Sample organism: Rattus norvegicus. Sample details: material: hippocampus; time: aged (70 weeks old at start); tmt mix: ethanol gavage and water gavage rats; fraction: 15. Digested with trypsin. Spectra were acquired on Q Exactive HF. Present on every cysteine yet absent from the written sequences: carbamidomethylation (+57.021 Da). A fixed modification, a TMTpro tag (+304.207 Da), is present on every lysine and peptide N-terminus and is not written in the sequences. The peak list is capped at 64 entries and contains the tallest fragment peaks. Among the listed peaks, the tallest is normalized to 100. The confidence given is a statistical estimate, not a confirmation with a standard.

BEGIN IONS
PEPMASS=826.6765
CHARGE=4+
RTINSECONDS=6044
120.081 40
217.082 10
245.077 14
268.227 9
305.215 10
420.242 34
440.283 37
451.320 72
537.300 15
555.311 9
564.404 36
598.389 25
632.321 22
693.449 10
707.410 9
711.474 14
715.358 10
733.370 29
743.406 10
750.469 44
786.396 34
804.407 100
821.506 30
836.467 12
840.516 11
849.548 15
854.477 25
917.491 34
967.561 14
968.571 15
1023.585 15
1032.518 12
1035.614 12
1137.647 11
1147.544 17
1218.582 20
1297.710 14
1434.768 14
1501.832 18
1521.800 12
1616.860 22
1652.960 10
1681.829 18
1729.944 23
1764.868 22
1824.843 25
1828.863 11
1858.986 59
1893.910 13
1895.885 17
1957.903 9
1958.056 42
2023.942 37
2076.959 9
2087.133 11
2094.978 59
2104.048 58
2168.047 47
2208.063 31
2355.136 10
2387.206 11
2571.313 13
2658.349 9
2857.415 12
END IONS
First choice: DPDTAIDDAQVELDAQALFQAGELK with a sodium ion in place of a proton (+21.982 Da); the site is not settled (confidence 90%)
From protein: Annexin A5 (Anxa5, P14668)
Position in protein: 160-184
Species: Rattus norvegicus
Assignments:
120.08,immonium F
217.08,int(DT)
305.22,intact tag
420.24,b1
451.32,y1
564.40,y2
632.32,b3
693.45,y3
715.36,b4-H2O
733.37,b4
750.47,y4
786.40,b5-H2O
804.41,b5
821.51,y5
854.48,y13²⁺
917.49,b6
1032.52,b7
1147.54,b8
1218.58,b9
1824.84,b14
1858.99,y14
1895.89,b15
1958.06,y15
2023.94,b16
2076.96,b17-H2O
2094.98,b17
2208.06,b18
2355.14,b19
2387.21,y19
2571.31,y21